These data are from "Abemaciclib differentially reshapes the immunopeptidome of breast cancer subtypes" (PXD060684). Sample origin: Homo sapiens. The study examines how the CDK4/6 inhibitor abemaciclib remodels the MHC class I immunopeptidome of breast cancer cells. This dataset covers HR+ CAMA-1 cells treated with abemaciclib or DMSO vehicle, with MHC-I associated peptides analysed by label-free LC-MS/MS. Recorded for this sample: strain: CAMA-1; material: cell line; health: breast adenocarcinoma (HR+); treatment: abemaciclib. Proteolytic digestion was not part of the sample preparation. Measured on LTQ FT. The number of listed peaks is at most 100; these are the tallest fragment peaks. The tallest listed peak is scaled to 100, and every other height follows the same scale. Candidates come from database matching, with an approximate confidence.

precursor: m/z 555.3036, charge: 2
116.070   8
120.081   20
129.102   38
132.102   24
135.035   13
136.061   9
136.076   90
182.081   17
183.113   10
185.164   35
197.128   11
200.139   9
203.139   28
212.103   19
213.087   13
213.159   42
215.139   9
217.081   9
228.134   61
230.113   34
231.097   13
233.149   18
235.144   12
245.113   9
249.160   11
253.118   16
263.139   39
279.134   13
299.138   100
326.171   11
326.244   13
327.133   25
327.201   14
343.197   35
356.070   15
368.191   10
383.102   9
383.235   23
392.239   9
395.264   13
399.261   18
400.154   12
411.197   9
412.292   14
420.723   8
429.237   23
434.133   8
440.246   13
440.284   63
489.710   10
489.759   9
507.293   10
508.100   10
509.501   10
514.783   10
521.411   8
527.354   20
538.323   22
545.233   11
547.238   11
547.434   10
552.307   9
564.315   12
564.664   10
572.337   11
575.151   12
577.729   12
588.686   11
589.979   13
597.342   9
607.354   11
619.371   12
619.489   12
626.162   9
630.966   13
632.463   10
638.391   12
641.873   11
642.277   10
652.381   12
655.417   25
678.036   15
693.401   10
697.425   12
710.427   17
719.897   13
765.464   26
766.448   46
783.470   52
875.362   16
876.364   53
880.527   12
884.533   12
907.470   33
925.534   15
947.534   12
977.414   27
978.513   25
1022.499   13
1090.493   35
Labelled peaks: 132.102 is y1 | 203.139 is y2 | 399.261 is y4 | 527.354 is y5 | 655.417 is y6 | 783.470 is y7 | 392.239 is y7^2 | 327.133 is b2 | 907.470 is b7 | 978.513 is b8 | 489.759 is b8^2 | 638.391 is y6-17 | 766.448 is y7-17 | 299.138 is a2 | 136.076 is imm(Y)
Ranked matches:
1. YYQQKPVAL (confident)
PTMs: none
Chemical formula: C53H80N12O14
Calculated mass: 1108.5917 Da
Mass error: +0.9 ppm
Cleavages seen: 6 of 8
Source protein: Kappa-casein (CSN3, P02668)
Organism: Bos taurus
Measured neutral mass: 1108.593 Da